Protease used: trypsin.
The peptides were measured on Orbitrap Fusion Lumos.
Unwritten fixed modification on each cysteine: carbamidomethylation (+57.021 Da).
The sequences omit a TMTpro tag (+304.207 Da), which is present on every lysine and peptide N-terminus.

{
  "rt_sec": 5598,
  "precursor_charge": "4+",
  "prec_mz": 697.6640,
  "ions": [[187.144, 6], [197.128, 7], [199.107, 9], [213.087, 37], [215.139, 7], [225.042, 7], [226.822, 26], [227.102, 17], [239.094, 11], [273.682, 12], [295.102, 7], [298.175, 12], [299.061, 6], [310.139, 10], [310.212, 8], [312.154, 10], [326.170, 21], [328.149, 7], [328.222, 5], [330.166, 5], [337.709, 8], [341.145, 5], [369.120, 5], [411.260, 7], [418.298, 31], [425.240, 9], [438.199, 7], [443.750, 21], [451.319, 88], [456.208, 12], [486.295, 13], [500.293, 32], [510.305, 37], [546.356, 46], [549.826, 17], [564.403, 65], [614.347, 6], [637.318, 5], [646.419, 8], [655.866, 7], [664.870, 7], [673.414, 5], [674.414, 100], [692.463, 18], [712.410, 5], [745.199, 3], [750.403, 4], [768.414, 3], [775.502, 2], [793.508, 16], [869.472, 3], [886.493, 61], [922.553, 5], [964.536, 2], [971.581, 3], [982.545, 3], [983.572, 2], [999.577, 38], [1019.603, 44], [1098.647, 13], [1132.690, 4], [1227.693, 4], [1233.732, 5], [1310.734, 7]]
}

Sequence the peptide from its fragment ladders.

Converting the precursor at m/z 697.6640 (4+) to neutral mass gives 2786.627 Da.

Starting from water plus a proton (19.018), the y series reads from the C-terminus:
y1 451.319: +432.301 = K(+304.21)
y2 564.403: +113.084 = L/I
y3 692.463: +128.060 = Q
y4 793.508: +101.045 = T
y5 922.553: +129.045 = E
y6 1019.603: +97.050 = P
y7 1132.690: +113.087 = L/I
y8 1233.732: +101.042 = T
Spacing between the final y ion and MH+: 1553.90 = an unresolved gap

b ladder from the N-terminus, baseline proton = 1.007:
b1 418.298: +417.291 = L/I with the terminal +304.21
b2 546.356: +128.058 = Q
b3 674.414: +128.058 = Q
b5 886.493: +212.079 = a gap (could be D + P, in either order)
b6 999.577: +113.084 = L/I
b7 1098.647: +99.070 = V
b8 1227.693: +129.046 = E

Given the precursor mass, the b ion at 1227.693 and the y ion at 1233.732 break bonds that are 327.22 apart: an unresolved gap

Putting the steps together: LQQ(212.079 Da)LVE(327.22 Da)TLPETQLK. This is not a full sequence. Leu and Ile weigh the same, so both are written L.

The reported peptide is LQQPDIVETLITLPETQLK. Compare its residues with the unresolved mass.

212.079: PD, 212.080 by calculation
327.22: TLI, 327.216 by calculation
Total: 2786.629 Da calculated, 2786.627 Da from the precursor.

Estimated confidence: 0.99
Assigned peaks: b3 at 674.414, y1 at 451.319, y2 at 564.403, b5 at 886.493, b2 at 546.356, y6 at 1019.603, b6 at 999.577, y6(2+) at 510.305, int PD at 213.087, b1 at 418.298, int PDI at 326.170, y3 at 692.463, int PE at 227.102, y4 at 793.508, b7 at 1098.647, int PETQ at 456.208, int VET-18 at 312.154, int PET-18 at 310.139, int PE-28 at 199.107, int PDIV at 425.240, int TLI-18 at 310.212, a3 at 646.419, int PET at 328.149, int TL-18 at 197.128, b9-18 at 1310.734, int TL at 215.139, int TL-28 at 187.144, int QPD at 341.145, y5 at 922.553, int TLI at 328.222, int VET at 330.166, y8 at 1233.732, b8 at 1227.693, y7 at 1132.690, b5-17 at 869.472, a6 at 971.581, b6-17 at 982.545, y4-18 at 775.502